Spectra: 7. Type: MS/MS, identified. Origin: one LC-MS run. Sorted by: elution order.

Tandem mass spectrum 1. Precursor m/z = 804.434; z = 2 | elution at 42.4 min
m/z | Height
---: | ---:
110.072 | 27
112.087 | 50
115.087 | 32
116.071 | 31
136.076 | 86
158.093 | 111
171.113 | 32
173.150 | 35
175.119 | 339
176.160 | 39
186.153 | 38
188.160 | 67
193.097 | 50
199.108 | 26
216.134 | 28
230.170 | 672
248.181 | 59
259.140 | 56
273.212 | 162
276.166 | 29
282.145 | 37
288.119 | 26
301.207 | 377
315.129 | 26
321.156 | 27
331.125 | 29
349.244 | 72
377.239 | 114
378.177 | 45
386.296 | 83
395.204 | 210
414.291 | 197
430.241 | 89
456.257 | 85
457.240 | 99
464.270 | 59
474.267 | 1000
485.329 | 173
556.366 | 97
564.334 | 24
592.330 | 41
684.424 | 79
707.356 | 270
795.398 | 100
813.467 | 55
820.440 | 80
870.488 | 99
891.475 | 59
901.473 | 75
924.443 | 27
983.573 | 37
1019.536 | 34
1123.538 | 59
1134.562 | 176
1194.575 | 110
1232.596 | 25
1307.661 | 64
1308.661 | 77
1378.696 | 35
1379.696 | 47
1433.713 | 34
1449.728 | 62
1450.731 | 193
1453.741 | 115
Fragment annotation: 175.119 y1, 395.204 y3, 795.398 y7, 924.443 y8, 1123.538 y10, 1194.575 y11, 1307.661 y12, 301.207 b1, 414.291 b2, 485.329 b3, 556.366 b4, 684.424 b5, 813.467 b6, 870.488 b7, 983.573 b8, 158.093 y1-NH3, 321.156 y2-NH3, 378.177 y3-NH3, 273.212 a1, 386.296 a2, 288.119 int(TEG), 315.129 int(QEG), 112.087 immonium R-NH3, 136.076 immonium Y, 230.170 tag ion, 1308.661 y12 13C
Shortlist:
#1 [+229.1629]-AIAAQEGLTEGYR (prob. 0.99)
Likely co-fragmented peptide: [+229.1629]-FSQDLAQDPTTR/2 at m/z 804.41, with 276.166 y2, 464.270 b2, 474.267 y4, 592.330 b3, 707.356 b4, 820.440 b5, 891.475 b6, 901.473 y8, 1019.536 b7, 1134.562 b8, 1433.713 b11

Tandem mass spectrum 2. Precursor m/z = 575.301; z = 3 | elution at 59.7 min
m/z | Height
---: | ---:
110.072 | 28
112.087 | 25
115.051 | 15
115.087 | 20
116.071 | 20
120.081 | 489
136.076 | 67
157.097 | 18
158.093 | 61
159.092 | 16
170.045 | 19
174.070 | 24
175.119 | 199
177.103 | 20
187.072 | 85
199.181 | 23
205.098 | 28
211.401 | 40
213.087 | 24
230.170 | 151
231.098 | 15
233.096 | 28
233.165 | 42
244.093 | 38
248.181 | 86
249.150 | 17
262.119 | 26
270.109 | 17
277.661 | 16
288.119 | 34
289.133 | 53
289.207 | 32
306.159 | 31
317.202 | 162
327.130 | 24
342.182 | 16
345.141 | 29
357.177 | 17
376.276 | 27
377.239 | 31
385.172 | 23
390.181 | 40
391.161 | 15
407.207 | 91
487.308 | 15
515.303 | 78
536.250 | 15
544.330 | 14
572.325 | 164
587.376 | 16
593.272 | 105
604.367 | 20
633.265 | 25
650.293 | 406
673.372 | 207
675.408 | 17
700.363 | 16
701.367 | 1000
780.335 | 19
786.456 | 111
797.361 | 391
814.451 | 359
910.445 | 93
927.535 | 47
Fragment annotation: 175.119 y1, 306.159 y2, 407.207 y3, 536.250 y4, 593.272 y5, 650.293 y6, 797.361 y7, 910.445 y8, 317.202 b1, 515.303 b3, 572.325 b4, 701.367 b5, 814.451 b6, 927.535 b7, 158.093 y1-NH3, 289.133 y2-NH3, 390.181 y3-NH3, 633.265 y6-NH3, 780.335 y7-NH3, 289.207 a1, 487.308 a3, 544.330 a4, 673.372 a5, 786.456 a6, 115.051 int(GG), 177.103 int(FG-CO), 187.072 int(GE), 205.098 int(FG), 213.087 int(ET-H2O), 231.098 int(ET), 233.096 int(TM), 244.093 int(GGE), 262.119 int(FGG), 270.109 int(TGE-H2O), 288.119 int(TGE), 345.141 int(GGET), 385.172 int(PTGE), 391.161 int(FGGE), 112.087 immonium R-NH3, 120.081 immonium F, 230.170 tag ion
Shortlist:
#1 [+229.1629]-SPTGEIIFGGETMR (prob. 0.99)

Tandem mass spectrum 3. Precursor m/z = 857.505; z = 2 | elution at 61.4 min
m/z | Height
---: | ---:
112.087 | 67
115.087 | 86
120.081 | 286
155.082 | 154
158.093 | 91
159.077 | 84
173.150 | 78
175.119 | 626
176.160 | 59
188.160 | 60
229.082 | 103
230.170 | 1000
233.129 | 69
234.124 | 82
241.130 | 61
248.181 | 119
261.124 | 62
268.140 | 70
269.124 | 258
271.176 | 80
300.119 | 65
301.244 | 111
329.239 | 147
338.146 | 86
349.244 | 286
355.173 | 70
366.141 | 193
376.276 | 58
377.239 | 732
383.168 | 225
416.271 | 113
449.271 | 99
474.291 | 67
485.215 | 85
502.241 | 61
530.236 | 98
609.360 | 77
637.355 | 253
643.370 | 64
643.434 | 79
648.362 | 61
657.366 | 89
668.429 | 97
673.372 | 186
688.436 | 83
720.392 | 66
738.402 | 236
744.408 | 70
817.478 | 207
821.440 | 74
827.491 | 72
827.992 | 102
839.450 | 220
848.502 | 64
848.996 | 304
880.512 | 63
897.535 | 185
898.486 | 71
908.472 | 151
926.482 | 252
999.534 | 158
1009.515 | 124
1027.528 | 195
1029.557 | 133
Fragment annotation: 175.119 y1, 688.436 y6, 817.478 y7, 1029.557 y9, 329.239 b1, 416.271 b2, 897.535 b6, 449.271 b6++, 657.366 b10++, 158.093 y1-NH3, 271.176 y2-NH3, 668.429 b4-NH3, 880.512 b6-NH3, 648.362 b10-H2O++, 301.244 a1, 848.502 p-H2O++, 848.996 p-NH3++, 112.087 immonium R-NH3, 230.170 tag ion
Shortlist:
#1 [+229.1629]-VSIRPDEISSIIR (prob. 0.99)

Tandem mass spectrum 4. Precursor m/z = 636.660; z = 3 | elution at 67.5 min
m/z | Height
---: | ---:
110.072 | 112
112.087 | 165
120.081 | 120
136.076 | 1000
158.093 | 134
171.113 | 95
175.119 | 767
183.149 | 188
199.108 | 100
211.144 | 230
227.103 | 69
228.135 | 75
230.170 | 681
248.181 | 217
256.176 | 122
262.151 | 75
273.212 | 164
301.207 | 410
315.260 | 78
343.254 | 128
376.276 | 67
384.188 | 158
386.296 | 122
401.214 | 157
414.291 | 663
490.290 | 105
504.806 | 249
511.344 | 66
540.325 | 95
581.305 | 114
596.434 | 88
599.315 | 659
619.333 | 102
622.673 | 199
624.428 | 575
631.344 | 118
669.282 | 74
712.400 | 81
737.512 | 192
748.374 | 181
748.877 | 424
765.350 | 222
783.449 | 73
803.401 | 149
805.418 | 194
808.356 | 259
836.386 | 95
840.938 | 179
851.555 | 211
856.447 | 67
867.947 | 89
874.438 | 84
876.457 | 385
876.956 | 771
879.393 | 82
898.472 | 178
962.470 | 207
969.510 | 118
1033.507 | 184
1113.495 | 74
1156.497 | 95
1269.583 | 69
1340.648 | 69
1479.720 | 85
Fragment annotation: 175.119 y1, 401.214 y3, 599.315 y5, 712.400 y6, 343.254 b1, 490.290 b2, 619.333 b3, 748.374 b4, 962.470 b6, 1033.507 b7, 158.093 y1-NH3, 384.188 y3-NH3, 581.305 y5-H2O, 783.449 b5-CH4SO, 898.472 b6-CH4SO, 969.510 b7-CH4SO, 315.260 a1, 112.087 immonium R-NH3, 136.076 immonium Y, 230.170 tag ion
Shortlist:
#1 [+229.1629]-LM[+15.9949]EEVDAYIPTPER (prob. 0.99)

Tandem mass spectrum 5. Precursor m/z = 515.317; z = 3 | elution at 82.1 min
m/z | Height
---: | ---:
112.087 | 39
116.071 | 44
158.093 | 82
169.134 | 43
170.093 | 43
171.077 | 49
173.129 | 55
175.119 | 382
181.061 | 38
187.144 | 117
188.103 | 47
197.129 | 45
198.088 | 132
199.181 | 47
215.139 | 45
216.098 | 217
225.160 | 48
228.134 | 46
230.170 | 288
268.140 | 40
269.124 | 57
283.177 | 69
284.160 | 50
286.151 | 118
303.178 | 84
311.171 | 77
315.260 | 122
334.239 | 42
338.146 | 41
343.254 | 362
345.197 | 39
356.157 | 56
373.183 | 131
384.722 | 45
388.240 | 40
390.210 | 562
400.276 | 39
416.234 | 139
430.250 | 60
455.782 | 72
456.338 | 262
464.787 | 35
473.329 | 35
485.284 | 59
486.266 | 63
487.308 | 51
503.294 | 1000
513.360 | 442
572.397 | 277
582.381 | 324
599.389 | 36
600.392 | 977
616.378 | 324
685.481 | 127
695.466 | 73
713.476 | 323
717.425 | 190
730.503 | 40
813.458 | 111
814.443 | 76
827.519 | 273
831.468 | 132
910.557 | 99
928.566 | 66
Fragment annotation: 175.119 y1, 303.178 y2, 390.210 y3, 503.294 y4, 616.378 y5, 717.425 y6, 831.468 y7, 416.234 y7++, 343.254 b1, 456.338 b2, 513.360 b3, 600.392 b4, 713.476 b5, 827.519 b6, 928.566 b7, 158.093 y1-NH3, 286.151 y2-NH3, 373.183 y3-NH3, 485.284 y4-H2O, 486.266 y4-NH3, 813.458 y7-H2O, 814.443 y7-NH3, 582.381 b4-H2O, 695.466 b5-H2O, 910.557 b7-H2O, 315.260 a1, 572.397 a4, 685.481 a5, 187.144 int(TL-CO), 188.103 int(NT-CO), 197.129 int(TL-H2O), 198.088 int(NT-H2O), 215.139 int(TL), 216.098 int(NT), 228.134 int(LN), 112.087 immonium R-NH3, 230.170 tag ion
Shortlist:
#1 [+229.1629]-LLGSLNTLLSQR (prob. 0.99)

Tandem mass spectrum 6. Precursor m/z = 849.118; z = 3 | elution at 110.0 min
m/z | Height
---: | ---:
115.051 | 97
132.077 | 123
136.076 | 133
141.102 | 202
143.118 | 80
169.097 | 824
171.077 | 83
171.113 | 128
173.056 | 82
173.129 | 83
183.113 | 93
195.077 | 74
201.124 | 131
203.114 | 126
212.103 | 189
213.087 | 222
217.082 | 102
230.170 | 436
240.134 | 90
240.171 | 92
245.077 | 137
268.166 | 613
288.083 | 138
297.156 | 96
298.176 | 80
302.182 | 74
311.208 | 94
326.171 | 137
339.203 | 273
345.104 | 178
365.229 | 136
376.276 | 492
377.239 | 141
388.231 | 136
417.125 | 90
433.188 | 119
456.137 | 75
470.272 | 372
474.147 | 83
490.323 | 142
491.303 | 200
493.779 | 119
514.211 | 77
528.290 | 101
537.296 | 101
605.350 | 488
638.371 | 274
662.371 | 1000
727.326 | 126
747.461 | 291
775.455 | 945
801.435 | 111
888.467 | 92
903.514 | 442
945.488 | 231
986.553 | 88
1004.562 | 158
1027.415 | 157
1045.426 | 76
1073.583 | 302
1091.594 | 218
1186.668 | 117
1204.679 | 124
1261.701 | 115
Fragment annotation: 377.239 b1, 490.323 b2, 605.350 b3, 662.371 b4, 775.455 b5, 903.514 b6, 1004.562 b7, 1091.594 b8, 1204.679 b9, 1261.701 b10, 115.051 y2-H2O, 986.553 b7-H2O, 1073.583 b8-H2O, 1186.668 b9-H2O, 747.461 a5, 268.166 int(VPA), 339.203 int(PAVA), 230.170 tag ion
Shortlist:
#1 [+229.1629]-FLDGIQTSLGNGDEVSIVPAVAGG (prob. 0.90)

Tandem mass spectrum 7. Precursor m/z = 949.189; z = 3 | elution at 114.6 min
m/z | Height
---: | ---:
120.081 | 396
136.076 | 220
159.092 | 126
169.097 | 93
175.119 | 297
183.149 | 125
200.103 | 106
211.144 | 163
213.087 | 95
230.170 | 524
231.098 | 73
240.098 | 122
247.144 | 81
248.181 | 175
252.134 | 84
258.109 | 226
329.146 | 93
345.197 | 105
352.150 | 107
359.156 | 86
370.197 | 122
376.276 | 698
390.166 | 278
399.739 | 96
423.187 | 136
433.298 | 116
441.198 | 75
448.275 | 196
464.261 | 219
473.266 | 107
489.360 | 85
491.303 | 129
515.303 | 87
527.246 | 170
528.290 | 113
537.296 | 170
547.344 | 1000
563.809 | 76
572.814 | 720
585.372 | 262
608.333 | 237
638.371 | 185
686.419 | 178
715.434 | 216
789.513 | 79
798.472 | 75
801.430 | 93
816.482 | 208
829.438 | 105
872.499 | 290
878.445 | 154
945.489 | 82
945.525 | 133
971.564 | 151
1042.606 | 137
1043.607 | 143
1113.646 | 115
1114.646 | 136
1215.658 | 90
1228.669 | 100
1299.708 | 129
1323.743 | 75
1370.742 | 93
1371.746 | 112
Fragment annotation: 175.119 y1, 585.372 y5, 686.419 y6, 872.499 y7, 971.564 y8, 1042.606 y9, 1113.646 y10, 1228.669 y11, 1299.708 y12, 1370.742 y13, 448.275 b2, 547.344 b3, 715.434 b5, 816.482 b6, 945.525 b7, 1215.658 b10, 798.472 b6-H2O, 258.109 int(AAD), 329.146 int(EQA), 359.156 int(TEQ), 527.246 int(PATEQ), 120.081 immonium F, 159.092 immonium W, 230.170 tag ion, 1043.607 y9 13C, 1114.646 y10 13C, 1371.746 y13 13C
Shortlist:
#1 [+229.1629]-FAVPATEQAAFLAADAAVWTPLLSR (prob. 0.99)

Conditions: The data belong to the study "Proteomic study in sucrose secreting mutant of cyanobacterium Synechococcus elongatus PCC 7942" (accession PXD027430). The biological material was derived from Synechococcus elongatus PCC 7942 = FACHB-805. For digestion, trypsin was used. For these measurements the instrument was Q Exactive HF.